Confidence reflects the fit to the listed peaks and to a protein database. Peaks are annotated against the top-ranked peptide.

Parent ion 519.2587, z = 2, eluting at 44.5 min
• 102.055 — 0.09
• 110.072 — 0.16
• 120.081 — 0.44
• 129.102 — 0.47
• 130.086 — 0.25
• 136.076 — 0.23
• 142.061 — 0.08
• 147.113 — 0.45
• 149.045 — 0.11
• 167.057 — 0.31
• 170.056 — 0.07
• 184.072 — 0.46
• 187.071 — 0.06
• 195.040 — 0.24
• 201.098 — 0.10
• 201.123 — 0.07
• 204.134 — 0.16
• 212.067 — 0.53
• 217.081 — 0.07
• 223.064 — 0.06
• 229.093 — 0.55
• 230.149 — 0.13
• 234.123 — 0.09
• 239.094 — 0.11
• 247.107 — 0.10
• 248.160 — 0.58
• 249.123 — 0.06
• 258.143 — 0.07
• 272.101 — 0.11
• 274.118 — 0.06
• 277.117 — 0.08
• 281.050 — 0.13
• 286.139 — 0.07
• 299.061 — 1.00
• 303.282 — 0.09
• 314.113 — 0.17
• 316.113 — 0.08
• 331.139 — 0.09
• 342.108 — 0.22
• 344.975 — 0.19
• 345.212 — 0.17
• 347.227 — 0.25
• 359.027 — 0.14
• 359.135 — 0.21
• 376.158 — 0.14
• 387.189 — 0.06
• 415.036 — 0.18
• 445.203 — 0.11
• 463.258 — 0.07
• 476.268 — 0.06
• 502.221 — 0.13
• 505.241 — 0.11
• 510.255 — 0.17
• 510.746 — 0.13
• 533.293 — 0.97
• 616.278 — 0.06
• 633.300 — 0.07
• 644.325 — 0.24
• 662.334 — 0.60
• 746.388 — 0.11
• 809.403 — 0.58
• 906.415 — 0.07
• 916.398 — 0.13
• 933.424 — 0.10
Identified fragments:
147.11: y1
248.16: y2
345.21: y3
505.24: y4
633.30: y5
746.39: y6
129.10: y1-H2O
130.09: y1-NH3
230.15: y2-H2O
616.28: y5-NH3
274.12: b2-H2O
510.26: prec-H2O^2+
510.75: prec-NH3^2+
136.08: immonium Y
Top hit: QYLQC[Carbamidomethyl]PTK (very strong)
Modifications: carbamidomethylation on C5
Precursor error: +1.6 ppm
Share of listed intensity explained: 23%
Backbone bonds with an ion: 6 of 7
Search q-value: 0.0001
Protein match: SHC-transforming protein 3 (SHC3, Q92529)
Location: 307-314
Species: Homo sapiens
Residues whose order the peaks leave open: Q1-Y2

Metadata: Organism(s): Homo sapiens. Conditions of this sample: material: brain tissue; clinical group: control. Digestion enzyme: trypsin. The fragmentation method was HCD, and the measurements were made on Q Exactive HF.